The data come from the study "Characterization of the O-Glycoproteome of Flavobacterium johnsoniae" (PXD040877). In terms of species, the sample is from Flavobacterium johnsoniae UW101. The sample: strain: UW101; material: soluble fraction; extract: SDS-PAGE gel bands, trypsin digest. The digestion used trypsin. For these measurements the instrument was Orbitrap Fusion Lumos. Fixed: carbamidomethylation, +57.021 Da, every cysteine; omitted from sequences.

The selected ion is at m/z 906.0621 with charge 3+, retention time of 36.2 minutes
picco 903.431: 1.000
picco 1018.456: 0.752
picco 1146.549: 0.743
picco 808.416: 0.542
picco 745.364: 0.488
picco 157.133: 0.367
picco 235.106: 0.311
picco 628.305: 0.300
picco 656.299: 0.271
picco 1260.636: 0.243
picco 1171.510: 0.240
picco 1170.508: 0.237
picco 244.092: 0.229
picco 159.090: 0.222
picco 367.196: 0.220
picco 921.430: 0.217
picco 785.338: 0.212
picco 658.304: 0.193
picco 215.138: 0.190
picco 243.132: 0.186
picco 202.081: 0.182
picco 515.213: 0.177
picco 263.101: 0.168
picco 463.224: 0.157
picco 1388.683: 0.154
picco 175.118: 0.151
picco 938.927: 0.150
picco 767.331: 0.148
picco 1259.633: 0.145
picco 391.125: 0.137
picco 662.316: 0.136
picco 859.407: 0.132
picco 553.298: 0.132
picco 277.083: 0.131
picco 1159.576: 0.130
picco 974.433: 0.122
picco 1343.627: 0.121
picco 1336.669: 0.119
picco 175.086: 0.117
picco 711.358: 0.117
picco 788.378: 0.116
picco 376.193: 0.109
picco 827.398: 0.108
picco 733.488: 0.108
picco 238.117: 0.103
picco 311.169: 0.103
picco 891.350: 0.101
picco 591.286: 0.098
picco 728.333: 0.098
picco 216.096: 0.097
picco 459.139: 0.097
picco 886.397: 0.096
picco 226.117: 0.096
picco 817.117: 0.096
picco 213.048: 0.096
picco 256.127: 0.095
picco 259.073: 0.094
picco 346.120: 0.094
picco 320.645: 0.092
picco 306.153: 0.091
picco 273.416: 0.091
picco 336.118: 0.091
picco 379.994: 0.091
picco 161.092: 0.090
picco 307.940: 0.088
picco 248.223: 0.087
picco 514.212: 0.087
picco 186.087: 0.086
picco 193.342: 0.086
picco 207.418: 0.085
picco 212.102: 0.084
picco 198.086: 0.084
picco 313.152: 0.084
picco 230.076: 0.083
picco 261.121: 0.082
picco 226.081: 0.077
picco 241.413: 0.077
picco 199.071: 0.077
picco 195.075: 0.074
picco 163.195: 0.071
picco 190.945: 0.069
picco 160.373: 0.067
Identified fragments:
mz,ion
903.431,y7
1018.456,y8
1146.549,y9
745.364,y5
159.090,immonium W
1388.683,y11
175.118,y1
1259.633,y10
391.125,int. NEM[+15.9949]
238.117,int. GTP-H2O
728.333,y5-NH3
886.397,y7-NH3
256.127,int. GTP
161.092,a2
Suggested sequence: TSNEM[+15.9949]VYGEDWEIKN[+0.9840]GTPYFYR (65%); else TSNEMVYGEDW[+15.9949]EIKN[+0.9840]GTPYFYR (20%)
Protein: SusC-like TonB-dependent receptor (Fjoh_4814, A5FAF5) | Location: 301-322 | Organism: Flavobacterium johnsoniae | Neutral mass: 2715.164 Da